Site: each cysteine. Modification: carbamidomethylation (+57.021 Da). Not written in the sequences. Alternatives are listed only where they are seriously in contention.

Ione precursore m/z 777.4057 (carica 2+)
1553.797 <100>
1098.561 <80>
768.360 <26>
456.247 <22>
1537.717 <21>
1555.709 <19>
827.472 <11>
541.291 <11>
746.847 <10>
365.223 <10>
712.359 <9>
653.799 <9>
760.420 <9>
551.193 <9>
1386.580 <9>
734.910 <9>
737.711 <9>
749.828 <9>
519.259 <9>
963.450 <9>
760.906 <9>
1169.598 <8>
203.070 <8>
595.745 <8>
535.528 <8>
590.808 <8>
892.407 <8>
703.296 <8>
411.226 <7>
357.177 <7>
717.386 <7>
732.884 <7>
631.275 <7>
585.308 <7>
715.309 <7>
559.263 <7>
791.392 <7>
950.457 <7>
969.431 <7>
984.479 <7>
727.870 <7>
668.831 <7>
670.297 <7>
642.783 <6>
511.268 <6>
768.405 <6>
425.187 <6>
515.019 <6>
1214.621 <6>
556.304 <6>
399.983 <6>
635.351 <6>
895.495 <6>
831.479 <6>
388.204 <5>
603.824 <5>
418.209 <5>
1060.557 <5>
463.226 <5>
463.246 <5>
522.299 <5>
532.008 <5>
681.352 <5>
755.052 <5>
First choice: VN[+0.9840]GIAPGPIGGTPGMSK (confidence 60%)
Measured neutral mass: 1552.797 Da
Fragment annotation: 1553.797 precursor, 1098.561 y12, 456.247 b5, 519.259 y5, 1169.598 y13, 357.177 int N[+0.9840]GIA, 585.308 y13 2+, 984.479 y11-NH3, 727.870 y16 2+, 768.405 precursor-H2O 2+

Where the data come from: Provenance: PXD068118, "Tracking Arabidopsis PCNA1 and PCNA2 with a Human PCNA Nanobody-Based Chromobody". The sample is from Arabidopsis thaliana. The study tests whether a human PCNA nanobody-based chromobody can track the two Arabidopsis PCNA isoforms, and whether AtPCNA1 and AtPCNA2 form a complex. Flower buds from plants expressing PCNA1-TagRFP and from wild-type Col-0 controls were cross-linked and immunoprecipitated with RFP-Trap beads, and the co-purified proteins were identified by mass spectrometry. Sample conditions: material: flower buds; genotype: pPCNA1-PCNA1-TagRFP expressing; treatment: pull-down with RFP-Trap; extract: formaldehyde cross-linked RFP-Trap immunoprecipitate. Digestion protease: trypsin. Recorded on timsTOF Pro 2.